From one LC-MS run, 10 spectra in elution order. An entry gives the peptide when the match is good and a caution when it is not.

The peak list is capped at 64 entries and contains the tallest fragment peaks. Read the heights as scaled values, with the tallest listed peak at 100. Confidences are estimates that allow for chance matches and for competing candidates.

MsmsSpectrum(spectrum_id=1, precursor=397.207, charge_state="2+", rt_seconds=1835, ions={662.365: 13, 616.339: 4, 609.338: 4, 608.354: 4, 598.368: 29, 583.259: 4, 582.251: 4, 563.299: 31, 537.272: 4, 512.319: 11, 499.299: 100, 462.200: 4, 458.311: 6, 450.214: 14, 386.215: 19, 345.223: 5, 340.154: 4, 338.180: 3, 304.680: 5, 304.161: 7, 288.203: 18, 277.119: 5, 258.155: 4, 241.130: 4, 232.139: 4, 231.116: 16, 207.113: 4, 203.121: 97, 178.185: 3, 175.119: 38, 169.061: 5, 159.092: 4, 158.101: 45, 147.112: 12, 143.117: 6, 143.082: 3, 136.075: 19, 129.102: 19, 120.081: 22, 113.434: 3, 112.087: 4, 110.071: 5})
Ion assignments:
175.119: y1
288.203: y2
345.223: y3
458.311: y4
662.365: y6
598.368: y6-CH4SO
112.087: immonium R-NH3
Assignment: MGM(+15.99)LGLR - 85%
Calculated monoisotopic mass: 792.3986 Da | Cleavages seen: 5 of 6 | Organism: Solanum lycopersicum | Order taken from the database: G2-M3

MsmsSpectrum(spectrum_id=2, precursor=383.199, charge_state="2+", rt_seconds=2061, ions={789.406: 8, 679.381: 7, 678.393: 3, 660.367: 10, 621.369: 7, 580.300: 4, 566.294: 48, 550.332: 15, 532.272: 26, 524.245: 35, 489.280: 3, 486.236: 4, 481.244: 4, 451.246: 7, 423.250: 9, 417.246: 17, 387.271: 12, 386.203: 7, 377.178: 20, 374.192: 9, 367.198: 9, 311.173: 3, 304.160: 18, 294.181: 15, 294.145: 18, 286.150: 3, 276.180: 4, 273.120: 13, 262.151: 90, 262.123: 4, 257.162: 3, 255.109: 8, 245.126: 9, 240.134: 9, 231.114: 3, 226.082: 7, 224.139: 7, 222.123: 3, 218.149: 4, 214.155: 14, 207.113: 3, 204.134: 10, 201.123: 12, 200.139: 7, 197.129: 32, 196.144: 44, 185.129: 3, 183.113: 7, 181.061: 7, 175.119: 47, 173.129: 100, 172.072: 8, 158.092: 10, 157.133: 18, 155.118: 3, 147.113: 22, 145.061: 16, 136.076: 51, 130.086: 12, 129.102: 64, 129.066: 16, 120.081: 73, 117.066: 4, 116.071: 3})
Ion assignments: no assignments
Assignment: no confident match

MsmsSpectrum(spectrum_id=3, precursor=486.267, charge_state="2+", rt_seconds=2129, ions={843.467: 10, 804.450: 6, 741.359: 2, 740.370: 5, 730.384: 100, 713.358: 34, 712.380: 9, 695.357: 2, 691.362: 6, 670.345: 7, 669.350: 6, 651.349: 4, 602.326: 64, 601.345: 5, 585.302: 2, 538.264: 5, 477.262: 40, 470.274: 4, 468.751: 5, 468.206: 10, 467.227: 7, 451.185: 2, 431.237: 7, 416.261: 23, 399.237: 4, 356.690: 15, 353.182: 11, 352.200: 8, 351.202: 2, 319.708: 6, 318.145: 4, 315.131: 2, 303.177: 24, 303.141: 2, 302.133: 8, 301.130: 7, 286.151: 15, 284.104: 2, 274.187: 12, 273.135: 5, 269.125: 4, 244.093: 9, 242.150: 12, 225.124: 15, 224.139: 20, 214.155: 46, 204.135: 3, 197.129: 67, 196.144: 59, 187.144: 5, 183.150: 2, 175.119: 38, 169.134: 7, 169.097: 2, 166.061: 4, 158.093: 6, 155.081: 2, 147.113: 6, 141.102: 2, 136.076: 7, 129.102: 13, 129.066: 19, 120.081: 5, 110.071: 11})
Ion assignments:
175.119: y1
303.177: y2
416.261: y3
602.326: y5
730.384: y6
843.467: y7
242.150: b2
669.350: b6
158.093: y1-NH3
286.151: y2-NH3
399.237: y3-NH3
470.274: y4-NH3
585.302: y5-NH3
712.380: y6-H2O
713.358: y6-NH3
356.690: y6-H2O^2
224.139: b2-H2O
225.124: b2-NH3
352.200: b3-H2O
353.182: b3-NH3
467.227: b4-H2O
468.206: b4-NH3
538.264: b5-H2O
651.349: b6-H2O
214.155: a2
477.262: precursor-H2O^2
244.093: internal QD
315.131: internal QDA
Assignment: QIQDALQR - 90%
Calculated monoisotopic mass: 970.5196 Da | Cleavages seen: 6 of 7 | Order taken from the database: D4-A5

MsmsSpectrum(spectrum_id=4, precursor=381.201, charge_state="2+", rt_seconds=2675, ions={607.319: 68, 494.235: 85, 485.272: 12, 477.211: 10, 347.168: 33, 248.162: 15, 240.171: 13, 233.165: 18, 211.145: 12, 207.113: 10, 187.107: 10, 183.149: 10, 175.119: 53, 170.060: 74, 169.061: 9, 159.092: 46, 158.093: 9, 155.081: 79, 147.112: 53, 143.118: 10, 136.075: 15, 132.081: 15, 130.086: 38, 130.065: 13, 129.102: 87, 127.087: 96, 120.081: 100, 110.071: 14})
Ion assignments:
175.119: y1
347.168: y3
494.235: y4
607.319: y5
155.081: b2
158.093: y1-NH3
477.211: y4-NH3
127.087: a2
240.171: a3
183.149: internal PL-CO
211.145: internal PL
120.081: immonium F
Assignment: GPLFGDR - 75%

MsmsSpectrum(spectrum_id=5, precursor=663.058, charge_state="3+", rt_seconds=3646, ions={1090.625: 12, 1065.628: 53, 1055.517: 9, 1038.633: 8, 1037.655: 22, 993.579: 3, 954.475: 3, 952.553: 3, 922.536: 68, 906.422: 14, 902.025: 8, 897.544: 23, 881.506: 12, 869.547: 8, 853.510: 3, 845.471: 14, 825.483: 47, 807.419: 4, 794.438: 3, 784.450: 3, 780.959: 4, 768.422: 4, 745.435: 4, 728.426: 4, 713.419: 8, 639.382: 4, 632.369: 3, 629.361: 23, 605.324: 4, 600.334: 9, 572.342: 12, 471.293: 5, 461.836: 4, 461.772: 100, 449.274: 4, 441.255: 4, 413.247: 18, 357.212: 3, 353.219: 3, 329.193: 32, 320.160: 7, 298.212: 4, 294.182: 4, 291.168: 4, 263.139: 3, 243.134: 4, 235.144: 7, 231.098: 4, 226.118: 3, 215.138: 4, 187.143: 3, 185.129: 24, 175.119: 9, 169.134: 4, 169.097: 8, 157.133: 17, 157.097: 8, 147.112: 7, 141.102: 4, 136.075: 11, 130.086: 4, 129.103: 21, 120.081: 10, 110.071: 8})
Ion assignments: no assignments
Assignment: no peptide assigned

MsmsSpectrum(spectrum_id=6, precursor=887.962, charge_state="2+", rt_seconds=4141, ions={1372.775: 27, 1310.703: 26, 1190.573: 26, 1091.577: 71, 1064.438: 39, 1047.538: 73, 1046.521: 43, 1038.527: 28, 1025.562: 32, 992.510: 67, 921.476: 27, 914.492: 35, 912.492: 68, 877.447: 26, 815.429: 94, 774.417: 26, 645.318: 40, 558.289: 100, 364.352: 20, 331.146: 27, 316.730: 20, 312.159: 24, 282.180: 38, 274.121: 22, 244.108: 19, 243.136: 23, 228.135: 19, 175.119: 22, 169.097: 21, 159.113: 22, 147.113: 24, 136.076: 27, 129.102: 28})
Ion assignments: no assignments
Assignment: unassigned

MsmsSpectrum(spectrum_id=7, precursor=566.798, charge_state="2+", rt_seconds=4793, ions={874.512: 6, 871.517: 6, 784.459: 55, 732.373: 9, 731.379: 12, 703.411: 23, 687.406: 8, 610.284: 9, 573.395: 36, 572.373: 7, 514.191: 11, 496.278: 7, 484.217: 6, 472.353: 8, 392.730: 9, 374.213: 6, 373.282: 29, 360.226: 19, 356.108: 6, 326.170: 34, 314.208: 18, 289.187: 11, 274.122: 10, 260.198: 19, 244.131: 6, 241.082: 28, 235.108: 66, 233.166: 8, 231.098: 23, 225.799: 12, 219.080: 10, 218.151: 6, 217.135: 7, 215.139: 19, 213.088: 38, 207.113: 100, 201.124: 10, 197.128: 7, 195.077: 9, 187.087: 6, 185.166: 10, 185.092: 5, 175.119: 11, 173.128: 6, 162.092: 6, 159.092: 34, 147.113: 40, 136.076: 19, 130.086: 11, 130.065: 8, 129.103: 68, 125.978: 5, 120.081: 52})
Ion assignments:
147.113: y1
260.198: y2
373.282: y3
472.353: y4
573.395: y5
874.512: y7
129.103: y1-H2O
130.086: y1-NH3
241.082: b2-H2O
356.108: b3-H2O
231.098: a2
314.208: internal TVL
159.092: immonium W
Assignment: EEDWTVLLK - 98%
Calculated monoisotopic mass: 1131.5812 Da | Cleavages seen: 6 of 8 | Organism: Solanum lycopersicum | Order taken from the database: D3-W4
Likely interfering peptide: SFIPDLVAAAK (2+, m/z 566.32): y2 218.151, b2 235.108, y3 289.187, y4 360.226, y7 687.406, y8 784.459

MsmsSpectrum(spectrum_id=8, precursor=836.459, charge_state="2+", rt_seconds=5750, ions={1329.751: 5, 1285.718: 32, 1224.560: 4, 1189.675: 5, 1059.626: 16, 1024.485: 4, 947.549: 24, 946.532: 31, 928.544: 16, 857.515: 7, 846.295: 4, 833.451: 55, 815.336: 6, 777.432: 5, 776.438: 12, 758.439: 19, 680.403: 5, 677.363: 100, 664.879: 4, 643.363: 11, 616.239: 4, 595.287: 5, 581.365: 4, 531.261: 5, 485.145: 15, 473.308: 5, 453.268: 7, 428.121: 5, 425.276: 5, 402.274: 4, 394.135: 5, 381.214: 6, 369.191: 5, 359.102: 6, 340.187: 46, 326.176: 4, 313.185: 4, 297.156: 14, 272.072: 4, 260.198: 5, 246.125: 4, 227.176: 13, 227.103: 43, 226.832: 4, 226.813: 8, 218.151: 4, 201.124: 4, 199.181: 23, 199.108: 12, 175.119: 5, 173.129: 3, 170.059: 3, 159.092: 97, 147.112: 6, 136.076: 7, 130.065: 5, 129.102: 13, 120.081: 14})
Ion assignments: no assignments
Assignment: not identified

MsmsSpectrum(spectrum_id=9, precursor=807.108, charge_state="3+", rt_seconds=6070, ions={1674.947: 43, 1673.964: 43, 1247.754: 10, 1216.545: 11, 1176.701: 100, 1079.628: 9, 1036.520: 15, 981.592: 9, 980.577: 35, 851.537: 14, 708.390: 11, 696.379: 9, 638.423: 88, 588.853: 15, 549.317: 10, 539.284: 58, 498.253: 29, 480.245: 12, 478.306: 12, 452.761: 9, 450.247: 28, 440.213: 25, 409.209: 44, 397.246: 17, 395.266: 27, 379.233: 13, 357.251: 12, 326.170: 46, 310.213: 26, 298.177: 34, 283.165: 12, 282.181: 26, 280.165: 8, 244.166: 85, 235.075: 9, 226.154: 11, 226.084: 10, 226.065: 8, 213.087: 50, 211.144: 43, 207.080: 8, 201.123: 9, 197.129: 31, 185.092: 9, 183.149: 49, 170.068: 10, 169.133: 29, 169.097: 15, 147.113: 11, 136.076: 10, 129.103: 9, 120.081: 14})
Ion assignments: no assignments
Assignment: no peptide assigned

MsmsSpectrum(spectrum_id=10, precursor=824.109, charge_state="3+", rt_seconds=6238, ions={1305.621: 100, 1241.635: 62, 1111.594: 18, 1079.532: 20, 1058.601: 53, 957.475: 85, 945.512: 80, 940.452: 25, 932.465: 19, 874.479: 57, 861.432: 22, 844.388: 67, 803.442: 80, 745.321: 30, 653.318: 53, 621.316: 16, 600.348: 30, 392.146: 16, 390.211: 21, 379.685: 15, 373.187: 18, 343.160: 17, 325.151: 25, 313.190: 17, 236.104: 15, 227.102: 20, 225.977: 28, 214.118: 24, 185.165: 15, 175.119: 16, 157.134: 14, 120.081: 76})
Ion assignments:
803.442: y7
874.479: y8
945.512: y9
1058.601: y10
373.187: b3
844.388: b7
957.475: b8
940.452: b8-NH3
185.165: a2
313.190: internal IAAG
343.160: internal IDN
Assignment: VIC(+57.02)IDNEIPSSAIIAAGSNWVLK - 90%
Calculated monoisotopic mass: 2469.2937 Da | Cleavages seen: 7 of 22 | Organism: Solanum lycopersicum | Order taken from the database: V1-C3, I4-E7, P9-I13, G17-K23

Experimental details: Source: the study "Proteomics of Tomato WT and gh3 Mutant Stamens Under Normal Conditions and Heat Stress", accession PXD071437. Species sampled: Solanum lycopersicum. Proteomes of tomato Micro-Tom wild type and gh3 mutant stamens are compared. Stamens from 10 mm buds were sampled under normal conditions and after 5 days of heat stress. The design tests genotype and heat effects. Digestion: trypsin. Spectra were acquired on Q Exactive.